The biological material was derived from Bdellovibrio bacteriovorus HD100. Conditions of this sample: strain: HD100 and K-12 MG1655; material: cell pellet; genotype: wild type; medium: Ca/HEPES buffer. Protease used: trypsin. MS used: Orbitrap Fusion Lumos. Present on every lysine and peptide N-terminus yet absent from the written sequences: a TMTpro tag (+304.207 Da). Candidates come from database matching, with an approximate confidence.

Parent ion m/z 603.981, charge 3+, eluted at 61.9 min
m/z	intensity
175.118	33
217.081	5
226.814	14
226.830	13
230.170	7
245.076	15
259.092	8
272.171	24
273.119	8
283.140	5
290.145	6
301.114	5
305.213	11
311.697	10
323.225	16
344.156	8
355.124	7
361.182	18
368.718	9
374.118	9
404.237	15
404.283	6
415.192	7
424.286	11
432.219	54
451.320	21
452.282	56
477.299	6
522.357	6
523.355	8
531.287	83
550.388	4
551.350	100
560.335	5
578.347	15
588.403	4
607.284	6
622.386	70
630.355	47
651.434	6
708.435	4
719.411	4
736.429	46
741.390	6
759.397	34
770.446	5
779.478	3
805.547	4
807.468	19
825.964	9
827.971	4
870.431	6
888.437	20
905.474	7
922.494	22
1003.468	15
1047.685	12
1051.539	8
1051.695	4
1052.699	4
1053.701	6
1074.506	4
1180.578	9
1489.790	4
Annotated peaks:
mz,ion
175.118,y1
217.081,internal DE-28
245.076,internal DE
259.092,internal EE
273.119,y2-17
290.145,y2
301.114,internal NAD
305.213,tag ion
344.156,y3-17
361.182,y3
374.118,internal DEE
415.192,y4-17
424.286,a1
432.219,y4
452.282,b1
523.355,a2
531.287,y5
551.350,b2
622.386,b3
630.355,y6
708.435,a4
736.429,b4
741.390,y7-18
759.397,y7
807.468,b5
870.431,y8-18
888.437,y8
905.474,b6-17
922.494,b6
1003.468,y9
1051.539,b7
1074.506,y10
1180.578,b8
Best hit: FVANADEEVVAADR, 0.99
Monoisotopic mass: 1808.9229 Da | Intensity explained: 75% | Observed mass: 1808.921 Da